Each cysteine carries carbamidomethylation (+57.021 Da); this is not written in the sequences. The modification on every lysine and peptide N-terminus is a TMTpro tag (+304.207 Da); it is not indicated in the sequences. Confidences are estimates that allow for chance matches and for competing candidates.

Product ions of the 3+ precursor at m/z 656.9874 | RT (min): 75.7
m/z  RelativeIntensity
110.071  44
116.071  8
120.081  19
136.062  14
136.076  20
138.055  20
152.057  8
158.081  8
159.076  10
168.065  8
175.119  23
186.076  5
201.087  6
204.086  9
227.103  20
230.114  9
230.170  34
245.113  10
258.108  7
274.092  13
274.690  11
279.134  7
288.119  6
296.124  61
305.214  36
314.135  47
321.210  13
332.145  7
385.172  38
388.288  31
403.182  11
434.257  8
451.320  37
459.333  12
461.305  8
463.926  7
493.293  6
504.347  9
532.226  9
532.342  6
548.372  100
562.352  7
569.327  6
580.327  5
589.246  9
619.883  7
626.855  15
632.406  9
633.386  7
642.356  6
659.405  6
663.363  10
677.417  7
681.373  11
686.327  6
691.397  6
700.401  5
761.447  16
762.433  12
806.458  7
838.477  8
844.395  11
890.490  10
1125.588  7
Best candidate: TSSTLDSEGTFNSYR
Match confidence: very likely
Elemental formula: C77[13C]7H130N20[15N]2O32 | Calculated mass: 1967.9397 Da | Precursor error: +0.3 ppm | Bonds covered: 6 of 14 | Observed mass: 1967.940 Da
Explained peaks: 305.214 (whole tag) | 175.119 (y1) | 136.076 (Y immonium) | 120.081 (F immonium) | 844.395 (y7) | 681.373 (b4) | 663.363 (b4-H2O) | 686.327 (y5) | 493.293 (b2) | 580.327 (b3)

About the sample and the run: Origin (species): Homo sapiens. Peptides were produced with trypsin as the protease. Measured on Orbitrap Exploris 480 (HCD).